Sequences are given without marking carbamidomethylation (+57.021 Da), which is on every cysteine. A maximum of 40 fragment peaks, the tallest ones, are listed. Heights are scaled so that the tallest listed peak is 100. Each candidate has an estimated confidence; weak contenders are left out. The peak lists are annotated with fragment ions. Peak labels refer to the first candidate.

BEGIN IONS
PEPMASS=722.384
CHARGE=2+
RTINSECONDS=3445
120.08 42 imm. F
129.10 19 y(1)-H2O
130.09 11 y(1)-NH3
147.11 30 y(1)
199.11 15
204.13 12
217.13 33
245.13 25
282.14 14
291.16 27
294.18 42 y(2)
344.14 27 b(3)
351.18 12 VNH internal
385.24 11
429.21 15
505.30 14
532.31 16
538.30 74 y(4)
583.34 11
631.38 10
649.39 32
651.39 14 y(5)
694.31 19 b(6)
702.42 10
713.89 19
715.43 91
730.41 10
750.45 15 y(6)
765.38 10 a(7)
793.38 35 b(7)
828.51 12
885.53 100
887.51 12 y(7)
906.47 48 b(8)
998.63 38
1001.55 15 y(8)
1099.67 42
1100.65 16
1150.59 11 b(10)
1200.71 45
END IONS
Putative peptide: DDIVNHVIPFFK, probability 99%
Calculated mass: 1442.7558 Da
Measured neutral mass: 1442.753 Da

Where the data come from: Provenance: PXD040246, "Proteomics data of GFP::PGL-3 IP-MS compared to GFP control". Taxonomy: Caenorhabditis elegans. Sample details: material: embryos; treatment: heat stress (26 °C); extract: GFP-Trap immunoprecipitation. The protease here was trypsin. These are HCD spectra acquired on Orbitrap Exploris 480.